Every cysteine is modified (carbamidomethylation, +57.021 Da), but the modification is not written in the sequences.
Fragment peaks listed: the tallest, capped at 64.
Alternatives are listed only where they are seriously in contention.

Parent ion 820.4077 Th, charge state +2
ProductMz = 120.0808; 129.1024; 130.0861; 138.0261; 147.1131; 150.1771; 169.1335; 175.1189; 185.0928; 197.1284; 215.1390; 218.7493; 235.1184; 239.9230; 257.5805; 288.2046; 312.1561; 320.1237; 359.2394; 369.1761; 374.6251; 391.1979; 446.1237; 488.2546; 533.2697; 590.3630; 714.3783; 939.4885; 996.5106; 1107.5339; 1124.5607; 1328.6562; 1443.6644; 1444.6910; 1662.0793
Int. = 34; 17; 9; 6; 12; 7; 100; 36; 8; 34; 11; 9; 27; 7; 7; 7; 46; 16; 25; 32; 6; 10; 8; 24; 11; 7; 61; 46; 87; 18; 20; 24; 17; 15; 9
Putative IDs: {"PVDGFQGPQPEEAIR": "secure"}
Modified residues: none; Formula: C72H110N20O24; Precursor mass error: +0.4 ppm; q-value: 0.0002; Measured neutral mass: 1638.801 Da; Order not shown by the fragments: P1-V2, P8-Q9, P10-E12
Annotation:
y1: 175.1189
y2: 288.2046
y3: 359.2394
y6: 714.3783
y8: 939.4885
y9: 996.5106
y10: 1124.5607
y12: 1328.6562
b2: 197.1284
b3: 312.1561
b4: 369.1761
y10-NH3: 1107.5339
a2: 169.1335
int. DGF: 320.1237
Imm-F: 120.0808

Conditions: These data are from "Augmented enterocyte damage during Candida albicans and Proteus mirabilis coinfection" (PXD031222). The study's record names Candida albicans and Proteus mirabilis HI4320. Recorded for this sample: strain: HI4320; medium: KBM cell culture medium; treatment: none (unconditioned medium); time: 5 h. Enzyme used for proteolysis: trypsin. MS/MS acquired on Q Exactive HF.